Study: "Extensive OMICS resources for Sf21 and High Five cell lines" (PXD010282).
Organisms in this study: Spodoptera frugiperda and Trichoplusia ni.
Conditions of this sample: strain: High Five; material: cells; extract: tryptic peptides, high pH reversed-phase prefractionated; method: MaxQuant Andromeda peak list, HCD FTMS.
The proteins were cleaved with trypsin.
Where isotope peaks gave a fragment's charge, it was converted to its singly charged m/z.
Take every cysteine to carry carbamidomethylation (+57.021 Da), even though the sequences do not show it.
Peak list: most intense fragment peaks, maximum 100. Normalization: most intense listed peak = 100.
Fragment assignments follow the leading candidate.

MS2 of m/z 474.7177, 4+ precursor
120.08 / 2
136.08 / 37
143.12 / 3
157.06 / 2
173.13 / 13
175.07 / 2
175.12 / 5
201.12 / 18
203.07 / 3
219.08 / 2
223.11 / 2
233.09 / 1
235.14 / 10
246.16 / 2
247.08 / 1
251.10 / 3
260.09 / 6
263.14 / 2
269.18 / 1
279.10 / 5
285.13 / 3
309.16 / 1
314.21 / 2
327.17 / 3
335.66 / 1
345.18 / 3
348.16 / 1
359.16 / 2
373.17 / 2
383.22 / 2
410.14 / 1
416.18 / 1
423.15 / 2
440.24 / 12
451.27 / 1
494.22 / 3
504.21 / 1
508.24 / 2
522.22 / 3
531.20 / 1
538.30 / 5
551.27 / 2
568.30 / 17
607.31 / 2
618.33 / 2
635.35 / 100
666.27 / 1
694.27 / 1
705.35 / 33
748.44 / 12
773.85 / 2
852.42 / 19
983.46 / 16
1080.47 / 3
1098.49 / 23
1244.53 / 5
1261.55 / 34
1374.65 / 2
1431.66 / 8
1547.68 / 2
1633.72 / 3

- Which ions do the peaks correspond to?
  175.12 y1 +R, 246.16 y2 +A, 383.22 y3 +H, 440.24 y4 +G, 568.30 y5 +Q, 705.35 y6 +H, 852.42 y7 +F, 983.46 y8 +M, 1098.49 y9 +D, 1261.55 y10 +Y, 1374.65 y11 +I, 1431.66 y12 +G, 773.85 y13++ +D, 1633.72 y14 +S, 263.14 b2 +VY, 522.22 b5 +SDG, 551.27 y5-NH3, 1080.47 y9-H2O, 1244.53 y10-NH3, 504.21 b5-H2O, 235.14 a2, 494.22 a5, 175.07 SD-CO internal, 203.07 SD internal, 219.08 DM-CO internal, 223.11 YS-CO internal, 233.09 YS-H2O internal, 247.08 DM internal, 251.10 YS internal, 260.09 SDG internal, 279.10 YD internal, 285.13 FH internal, 373.17 SDGI internal, 410.14 YDM internal, 416.18 MFH internal, 423.15 YSDG internal, 531.20 DMFH internal, 120.08 imm F, 136.08 imm Y

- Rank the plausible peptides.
  VYSDGIYDMFHQGHAR (99%)

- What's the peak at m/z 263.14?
  m/z 263.14 is assigned as b2, that is, the first 2 residues (VY), charge 1+.

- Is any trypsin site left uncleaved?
  Zero missed sites.

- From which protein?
  choline-phosphate cytidylyltransferase (LOC118262810, A0A9R0EX32, Spodoptera frugiperda), residues 89 to 104 (other genes whose proteins hold it: 2).